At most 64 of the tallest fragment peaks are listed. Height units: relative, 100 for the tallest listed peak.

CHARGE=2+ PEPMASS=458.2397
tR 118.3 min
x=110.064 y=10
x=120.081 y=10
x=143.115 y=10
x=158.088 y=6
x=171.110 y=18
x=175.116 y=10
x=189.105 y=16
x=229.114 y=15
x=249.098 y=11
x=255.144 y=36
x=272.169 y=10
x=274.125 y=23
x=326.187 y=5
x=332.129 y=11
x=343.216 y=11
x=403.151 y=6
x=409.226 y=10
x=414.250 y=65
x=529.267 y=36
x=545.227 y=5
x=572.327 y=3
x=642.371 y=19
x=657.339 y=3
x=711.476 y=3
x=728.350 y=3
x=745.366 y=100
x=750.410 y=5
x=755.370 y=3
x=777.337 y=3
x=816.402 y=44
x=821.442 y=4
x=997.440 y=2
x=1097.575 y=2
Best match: VACLDAAPR
Confidence: confident, 99%
Calculated monoisotopic mass: 914.4644 Da; Error: +0.5 ppm; Share of listed intensity explained: 71%; Cleavages seen: 7 of 8; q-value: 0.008; Observed mass: 914.465 Da
Peak annotations:
a2: 143.115
y1-NH3: 158.088
b2: 171.110
y1: 175.116
y2-NH3: 255.144
y2: 272.169
b3: 274.125
y3-NH3: 326.187
y4: 414.250
y5: 529.267
y7-NH3: 728.350
y7: 745.366
y8: 816.402

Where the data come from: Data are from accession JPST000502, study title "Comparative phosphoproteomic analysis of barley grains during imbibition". The sample: organism: Hordeum vulgare; strain: Golden Promise; material: embryo; extract: phosphopeptide enrichment (HAMMOC, titania). Protease used: trypsin. MS instrument: TripleTOF 5600.